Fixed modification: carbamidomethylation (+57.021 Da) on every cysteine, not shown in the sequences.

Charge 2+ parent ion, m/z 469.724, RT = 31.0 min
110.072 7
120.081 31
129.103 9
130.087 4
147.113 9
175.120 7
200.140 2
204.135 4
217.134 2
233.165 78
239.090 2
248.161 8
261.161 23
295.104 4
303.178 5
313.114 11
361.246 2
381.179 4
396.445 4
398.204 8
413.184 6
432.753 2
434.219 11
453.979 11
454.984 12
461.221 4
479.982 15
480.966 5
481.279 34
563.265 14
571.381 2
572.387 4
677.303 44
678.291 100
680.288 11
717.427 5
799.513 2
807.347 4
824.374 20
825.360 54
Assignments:
175.120: y(1)
303.178: y(2)
434.219: y(3)
563.265: y(4)
678.291: y(5)
825.360: y(6)
413.184: y(6)^2+
261.161: b(2)
807.347: y(6)-H2O
233.165: a(2)
120.081: immonium F
Top candidate: IFN[Deamidated]EMQR (90%)
Modified residues: deamidation on N3 | Monoisotopic mass: 937.4328 Da | Source protein: U6 snRNA (guanine-N(2))-methyltransferase THUMPD2 (THUMPD2, Q9BTF0) | Taxon: Homo sapiens | Residues whose order the peaks leave open: none

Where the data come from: Organism of origin: Homo sapiens. For digestion, trypsin was used. The peptide ions were fragmented by HCD.